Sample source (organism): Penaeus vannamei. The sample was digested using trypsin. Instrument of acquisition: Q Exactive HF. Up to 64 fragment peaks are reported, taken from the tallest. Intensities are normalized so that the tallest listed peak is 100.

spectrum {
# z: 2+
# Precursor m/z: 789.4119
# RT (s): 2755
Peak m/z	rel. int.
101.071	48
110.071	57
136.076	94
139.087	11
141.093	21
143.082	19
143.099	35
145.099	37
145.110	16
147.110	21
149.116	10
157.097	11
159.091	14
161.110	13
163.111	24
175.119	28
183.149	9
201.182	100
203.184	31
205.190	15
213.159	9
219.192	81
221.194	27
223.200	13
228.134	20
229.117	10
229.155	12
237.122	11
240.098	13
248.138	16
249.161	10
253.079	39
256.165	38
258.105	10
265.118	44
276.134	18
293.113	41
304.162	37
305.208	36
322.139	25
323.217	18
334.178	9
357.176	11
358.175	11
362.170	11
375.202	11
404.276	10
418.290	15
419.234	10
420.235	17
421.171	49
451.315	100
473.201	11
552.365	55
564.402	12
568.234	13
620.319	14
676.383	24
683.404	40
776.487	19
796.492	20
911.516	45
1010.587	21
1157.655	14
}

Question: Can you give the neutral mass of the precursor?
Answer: In daltons, 1576.809, from (m/z − 1.00728) × 2.

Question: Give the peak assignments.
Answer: 451.315 y1+; 552.365 y2+; 683.404 y3+; 796.492 y4+; 911.516 y5+; 1010.587 y6+; 1157.655 y7+; 293.113 b2+; 421.171 b3+; 568.234 b4+; 265.118 a2+; 362.170 int. FVD; 375.202 int. QFV; 101.071 imm. Q; 136.076 imm. Y

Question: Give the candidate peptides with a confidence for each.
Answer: YEQFVDLMTK[iTRAQ8plex] 99%